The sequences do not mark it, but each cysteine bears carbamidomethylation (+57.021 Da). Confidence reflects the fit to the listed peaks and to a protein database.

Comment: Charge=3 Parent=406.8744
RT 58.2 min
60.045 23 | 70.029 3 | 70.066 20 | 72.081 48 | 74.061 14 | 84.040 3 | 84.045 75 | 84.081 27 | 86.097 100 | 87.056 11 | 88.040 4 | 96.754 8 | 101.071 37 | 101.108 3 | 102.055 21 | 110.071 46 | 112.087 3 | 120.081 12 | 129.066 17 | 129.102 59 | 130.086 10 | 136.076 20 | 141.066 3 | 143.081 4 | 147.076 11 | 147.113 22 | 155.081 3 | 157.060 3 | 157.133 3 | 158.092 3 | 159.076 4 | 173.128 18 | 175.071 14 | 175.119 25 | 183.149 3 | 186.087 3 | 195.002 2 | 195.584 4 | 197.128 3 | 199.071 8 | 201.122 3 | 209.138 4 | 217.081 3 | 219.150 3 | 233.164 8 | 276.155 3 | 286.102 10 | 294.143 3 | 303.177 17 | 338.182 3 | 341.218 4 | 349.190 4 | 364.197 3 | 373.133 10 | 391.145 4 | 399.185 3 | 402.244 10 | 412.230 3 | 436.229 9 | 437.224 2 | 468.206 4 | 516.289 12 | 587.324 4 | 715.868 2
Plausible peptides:
1. SSESLQANVQR 99%
Precursor error: +1.1 ppm; Explained intensity: 53%; Bond coverage: 7 of 10; Protein match: 60S ribosomal protein L13 (TRIADDRAFT_37040, B3RIP5); Protein positions: 106-116; Neutral mass: 1217.601 Da; Order not fixed by the main ion series: E3-S4, L5-Q6
Interpreted peaks: 60.045: a1, 72.081: immonium V, 84.045: immonium E-H2O, 86.097: immonium L/I, 87.056: immonium N, 101.071: immonium Q, 102.055: immonium E, 112.087: immonium R-NH3, 147.076: a2, 157.060: b2-H2O, 158.092: y1-NH3, 175.071: b2, 175.119: y1, 286.102: b3-H2O, 303.177: y2, 373.133: b4-H2O, 391.145: b4, 402.244: y3, 516.289: y4, 587.324: y5

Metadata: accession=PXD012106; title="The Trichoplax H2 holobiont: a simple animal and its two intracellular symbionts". The specimen is from Trichoplax sp. H2. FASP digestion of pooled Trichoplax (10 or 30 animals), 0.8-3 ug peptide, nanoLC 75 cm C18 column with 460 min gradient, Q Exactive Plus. Experimental condition: material: whole animals. Digestion enzyme: trypsin. Note that fragmentation was by HCD.